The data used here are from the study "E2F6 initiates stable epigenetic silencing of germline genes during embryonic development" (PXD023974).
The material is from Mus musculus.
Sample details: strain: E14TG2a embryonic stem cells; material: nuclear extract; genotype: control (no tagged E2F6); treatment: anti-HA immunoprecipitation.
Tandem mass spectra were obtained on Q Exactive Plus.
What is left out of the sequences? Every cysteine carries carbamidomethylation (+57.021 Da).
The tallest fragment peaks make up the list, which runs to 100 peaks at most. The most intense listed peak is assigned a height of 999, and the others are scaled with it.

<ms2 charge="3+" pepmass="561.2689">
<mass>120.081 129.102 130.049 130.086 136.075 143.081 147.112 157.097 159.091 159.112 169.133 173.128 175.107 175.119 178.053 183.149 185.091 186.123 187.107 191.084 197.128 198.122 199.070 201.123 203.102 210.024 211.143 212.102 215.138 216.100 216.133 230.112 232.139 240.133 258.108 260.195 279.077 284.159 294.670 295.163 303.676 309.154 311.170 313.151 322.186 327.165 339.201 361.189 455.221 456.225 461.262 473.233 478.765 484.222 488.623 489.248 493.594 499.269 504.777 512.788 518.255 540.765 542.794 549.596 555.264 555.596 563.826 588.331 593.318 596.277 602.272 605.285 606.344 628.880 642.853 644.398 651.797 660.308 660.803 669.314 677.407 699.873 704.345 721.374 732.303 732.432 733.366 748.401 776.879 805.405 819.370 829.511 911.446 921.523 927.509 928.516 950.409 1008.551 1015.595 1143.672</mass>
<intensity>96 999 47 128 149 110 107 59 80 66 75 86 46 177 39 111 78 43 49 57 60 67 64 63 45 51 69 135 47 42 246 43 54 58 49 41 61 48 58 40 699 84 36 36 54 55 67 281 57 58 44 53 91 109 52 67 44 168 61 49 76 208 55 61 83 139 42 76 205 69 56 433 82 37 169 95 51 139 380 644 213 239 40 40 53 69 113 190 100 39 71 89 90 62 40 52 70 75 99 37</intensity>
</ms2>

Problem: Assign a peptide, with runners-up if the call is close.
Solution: (ac)-SSKQEIMDDQRFR (prob. 0.99)

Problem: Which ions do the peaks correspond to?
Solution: 175.12 is y1; 322.19 is y2; 606.34 is y4; 303.68 is y4++; 721.37 is y5; 361.19 is y5++; 484.22 is y7++; 540.77 is y8++; 605.29 is y9++; 669.31 is y10++; 733.37 is y11++; 489.25 is y11+++; 776.88 is y12++; 518.26 is y12+++; 130.05 is b1; 473.23 is b4; 602.27 is b5; 461.26 is y3-NH3; 588.33 is y4-H2O; 295.16 is y4-NH3++; 704.35 is y5-NH3; 819.37 is y6-NH3; 950.41 is y7-NH3; 596.28 is y9-H2O++; 660.31 is y10-H2O++; 660.80 is y10-NH3++; 199.07 is b2-H2O; 327.17 is b3-H2O; 455.22 is b4-H2O; 555.26 is prec-H2O+++; 555.60 is prec-NH3+++; 198.12 is int(SK-H2O); 216.13 is int(SK); 230.11 is int(QE-CO); 258.11 is int(QE); 120.08 is imm. F